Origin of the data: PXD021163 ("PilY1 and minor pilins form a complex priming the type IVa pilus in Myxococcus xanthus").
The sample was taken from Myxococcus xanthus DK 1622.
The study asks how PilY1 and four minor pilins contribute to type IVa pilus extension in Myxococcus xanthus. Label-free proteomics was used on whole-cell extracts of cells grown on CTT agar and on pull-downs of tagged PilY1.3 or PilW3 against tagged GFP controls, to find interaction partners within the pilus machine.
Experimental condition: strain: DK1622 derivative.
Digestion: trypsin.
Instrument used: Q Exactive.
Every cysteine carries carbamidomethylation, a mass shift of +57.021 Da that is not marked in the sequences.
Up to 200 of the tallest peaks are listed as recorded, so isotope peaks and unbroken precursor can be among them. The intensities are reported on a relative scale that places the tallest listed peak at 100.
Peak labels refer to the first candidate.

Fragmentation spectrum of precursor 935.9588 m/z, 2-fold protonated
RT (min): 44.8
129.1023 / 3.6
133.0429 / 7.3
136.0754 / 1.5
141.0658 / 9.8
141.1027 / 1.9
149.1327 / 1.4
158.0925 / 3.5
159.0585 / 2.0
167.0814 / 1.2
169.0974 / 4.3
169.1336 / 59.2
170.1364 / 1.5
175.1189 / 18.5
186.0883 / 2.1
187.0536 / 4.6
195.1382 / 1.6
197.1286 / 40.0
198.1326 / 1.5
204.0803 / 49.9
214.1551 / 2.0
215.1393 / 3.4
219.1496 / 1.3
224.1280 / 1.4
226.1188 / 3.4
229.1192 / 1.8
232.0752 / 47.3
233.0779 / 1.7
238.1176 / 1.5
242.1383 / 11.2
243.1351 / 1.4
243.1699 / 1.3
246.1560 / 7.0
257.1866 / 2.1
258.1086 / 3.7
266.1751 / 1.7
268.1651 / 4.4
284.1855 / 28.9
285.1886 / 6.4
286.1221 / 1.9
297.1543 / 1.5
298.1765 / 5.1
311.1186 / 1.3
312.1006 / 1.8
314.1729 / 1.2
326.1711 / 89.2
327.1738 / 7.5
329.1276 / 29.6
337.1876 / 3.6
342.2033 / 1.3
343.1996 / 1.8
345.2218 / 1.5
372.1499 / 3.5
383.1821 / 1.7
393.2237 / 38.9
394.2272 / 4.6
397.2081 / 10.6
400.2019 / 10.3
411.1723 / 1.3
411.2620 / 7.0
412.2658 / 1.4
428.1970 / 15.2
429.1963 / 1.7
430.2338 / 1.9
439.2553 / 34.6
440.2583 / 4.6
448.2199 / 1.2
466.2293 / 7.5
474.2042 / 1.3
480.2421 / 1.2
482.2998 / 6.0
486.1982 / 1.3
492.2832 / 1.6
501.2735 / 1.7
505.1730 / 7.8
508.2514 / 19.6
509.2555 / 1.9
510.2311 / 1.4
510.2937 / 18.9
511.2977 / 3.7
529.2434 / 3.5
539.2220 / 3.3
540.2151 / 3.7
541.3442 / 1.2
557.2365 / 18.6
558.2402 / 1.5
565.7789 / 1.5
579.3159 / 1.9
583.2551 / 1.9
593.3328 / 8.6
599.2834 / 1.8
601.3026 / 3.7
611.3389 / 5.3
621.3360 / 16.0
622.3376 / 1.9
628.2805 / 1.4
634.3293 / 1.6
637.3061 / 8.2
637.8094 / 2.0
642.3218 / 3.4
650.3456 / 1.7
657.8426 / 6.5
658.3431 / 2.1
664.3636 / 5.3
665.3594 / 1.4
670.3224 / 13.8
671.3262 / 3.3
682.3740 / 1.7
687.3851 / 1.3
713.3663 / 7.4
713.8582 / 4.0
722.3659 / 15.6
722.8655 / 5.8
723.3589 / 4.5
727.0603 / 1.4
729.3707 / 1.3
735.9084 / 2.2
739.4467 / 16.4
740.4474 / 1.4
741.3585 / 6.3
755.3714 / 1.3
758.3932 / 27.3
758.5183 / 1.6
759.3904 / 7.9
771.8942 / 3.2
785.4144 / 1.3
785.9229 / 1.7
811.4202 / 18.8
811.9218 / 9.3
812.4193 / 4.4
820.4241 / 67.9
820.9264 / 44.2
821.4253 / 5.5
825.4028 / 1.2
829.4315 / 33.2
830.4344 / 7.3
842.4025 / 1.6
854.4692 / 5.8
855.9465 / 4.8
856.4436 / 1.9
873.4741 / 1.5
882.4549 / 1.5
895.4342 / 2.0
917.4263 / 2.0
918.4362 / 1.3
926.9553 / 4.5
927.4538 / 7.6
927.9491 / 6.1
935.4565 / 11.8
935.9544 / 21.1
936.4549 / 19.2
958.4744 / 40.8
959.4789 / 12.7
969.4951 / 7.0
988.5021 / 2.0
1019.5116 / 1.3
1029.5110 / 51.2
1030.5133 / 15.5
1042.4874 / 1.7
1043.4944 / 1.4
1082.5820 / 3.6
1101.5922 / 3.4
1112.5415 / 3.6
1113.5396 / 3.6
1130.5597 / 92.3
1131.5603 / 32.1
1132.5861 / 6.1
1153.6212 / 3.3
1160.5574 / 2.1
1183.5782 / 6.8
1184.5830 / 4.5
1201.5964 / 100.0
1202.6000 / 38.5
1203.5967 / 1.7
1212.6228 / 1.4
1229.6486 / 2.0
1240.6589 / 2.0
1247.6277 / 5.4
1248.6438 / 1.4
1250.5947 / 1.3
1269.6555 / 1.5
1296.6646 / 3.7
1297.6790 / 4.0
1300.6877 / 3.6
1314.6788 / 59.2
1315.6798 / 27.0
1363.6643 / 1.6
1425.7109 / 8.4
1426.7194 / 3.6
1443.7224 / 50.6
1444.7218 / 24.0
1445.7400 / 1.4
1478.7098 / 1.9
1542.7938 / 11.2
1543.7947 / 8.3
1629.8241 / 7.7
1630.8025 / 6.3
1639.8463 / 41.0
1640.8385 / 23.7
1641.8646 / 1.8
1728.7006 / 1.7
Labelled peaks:
175.1189  y_1
246.1560  y_2
393.2237  y_3
508.2514  y_4
621.3360  y_5
758.3932  y_6
829.4315  y_7
958.4744  y_8
1029.5110  y_9
1130.5597  y_10
565.7789  y_10^2
1201.5964  y_11
601.3026  y_11^2
1314.6788  y_12
657.8426  y_12^2
1443.7224  y_13
722.3659  y_13^2
1542.7938  y_14
771.8942  y_14^2
1639.8463  y_15
820.4241  y_15^2
855.9465  y_16^2
232.0752  b_2
329.1276  b_3
428.1970  b_4
557.2365  b_5
670.3224  b_6
741.3585  b_7
842.4025  b_8
1042.4874  b_10
1250.5947  b_12
1363.6643  b_13
158.0925  y_1-NH3
811.4202  y_7-H2O
1112.5415  y_10-H2O
1183.5782  y_11-H2O
1296.6646  y_12-H2O
1425.7109  y_13-H2O
713.3663  y_13-H2O^2
713.8582  y_13-NH3^2
311.1186  b_3-H2O
895.4342  b_9-H2O
133.0429  a_1
204.0803  a_2
400.2019  a_4
529.2434  a_5
926.9553  precursor-H2O^2
927.4538  precursor-NH3^2
935.9544  precursor^2
141.1027  internal AP-CO
169.0974  internal AP
169.1336  internal PV-CO
197.1286  internal PV
215.1393  internal EL-CO
229.1192  internal VE
243.1351  internal EL
268.1651  internal APV
314.1729  internal ELA
326.1711  internal PVE
342.2033  internal VEL
397.2081  internal APVE
439.2553  internal PVEL
510.2937  internal PVELA
611.3389  internal PVELAT
170.1364  internal PV-CO iso1
198.1326  internal PV iso1
233.0779  b_2 iso1
327.1738  internal PVE iso1
394.2272  y_3 iso1
429.1963  b_4 iso1
440.2583  internal PVEL iso1
509.2555  y_4 iso1
511.2977  internal PVELA iso1
558.2402  b_5 iso1
622.3376  y_5 iso1
658.3431  y_12^2 iso1
671.3262  b_6 iso1
722.8655  y_13^2 iso1
759.3904  y_6 iso1
812.4193  y_7-H2O iso1
820.9264  y_15^2 iso1
821.4253  y_15^2 iso2
830.4344  y_7 iso1
856.4436  y_16^2 iso1
927.9491  precursor-NH3^2 iso1
936.4549  precursor^2 iso1
959.4789  y_8 iso1
1030.5133  y_9 iso1
1043.4944  b_10 iso1
1113.5396  y_10-H2O iso1
1131.5603  y_10 iso1
1184.5830  y_11-H2O iso1
1202.6000  y_11 iso1
1203.5967  y_11 iso2
1297.6790  y_12-H2O iso1
1315.6798  y_12 iso1
1426.7194  y_13-H2O iso1
1444.7218  y_13 iso1
1543.7947  y_14 iso1
1640.8385  y_15 iso1
Potential peptides:
1. CAPVELATAEAHLDFAR 99%
Modified residues: only the fixed ones
Chemical formula: C81H127N23O26S
Mass error: -0.7 ppm
Share of listed intensity explained: 83%
Cleavages seen: 16 of 16
From protein: OmpA domain protein (MXAN_5194, Q1D1X6)
Protein positions: 53-69
Species: Myxococcus xanthus
Precursor neutral mass: 1869.903 Da
Order not fixed by the main ion series: none
Probable second peptide in the scan: QEVNTAQLDLESALANR [z=2] - b_2 258.1086, y_8 873.4741, y_9 988.5021, y_10 1101.5922, y_11 1229.6486, y_12 1300.6877